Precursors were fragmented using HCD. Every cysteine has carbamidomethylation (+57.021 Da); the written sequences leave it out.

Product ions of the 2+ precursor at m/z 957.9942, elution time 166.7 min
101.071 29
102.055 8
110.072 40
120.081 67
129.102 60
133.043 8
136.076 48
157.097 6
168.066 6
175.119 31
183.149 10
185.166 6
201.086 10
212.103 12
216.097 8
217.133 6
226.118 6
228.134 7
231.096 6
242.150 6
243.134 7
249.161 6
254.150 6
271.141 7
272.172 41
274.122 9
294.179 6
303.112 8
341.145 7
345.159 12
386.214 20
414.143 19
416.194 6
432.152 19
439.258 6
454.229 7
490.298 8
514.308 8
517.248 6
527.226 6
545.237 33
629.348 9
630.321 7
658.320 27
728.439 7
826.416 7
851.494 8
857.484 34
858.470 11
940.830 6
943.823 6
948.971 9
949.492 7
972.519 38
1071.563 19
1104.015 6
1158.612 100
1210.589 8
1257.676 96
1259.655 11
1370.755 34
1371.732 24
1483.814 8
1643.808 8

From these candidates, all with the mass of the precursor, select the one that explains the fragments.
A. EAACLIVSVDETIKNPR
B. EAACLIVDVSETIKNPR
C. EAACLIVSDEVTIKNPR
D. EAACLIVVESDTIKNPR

Which one? A, EAACLIVSVDETIKNPR.

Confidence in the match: 90%
Peak identities: 1158.612: y10 | 1257.676: y11 | 272.172: y2 | 972.519: y8 | 1370.755: y12 | 857.484: y7 | 545.237: b5 | 175.119: y1 | 658.320: b6 | 386.214: y3 | 414.143: b4-H2O | 1071.563: y9 | 432.152: b4 | 212.103: internal NP | 345.159: internal ACL | 201.086: b2 | 274.122: internal CL | 629.348: y11(2+) | 102.055: a1 | 303.112: internal AAC | 514.308: y4 | 133.043: immonium C(cam) | 1643.808: b15 | 728.439: y6 | 826.416: b8-H2O | 949.492: p-NH3(2+) | 231.096: internal ET | 527.226: b5-H2O | 416.194: internal AACL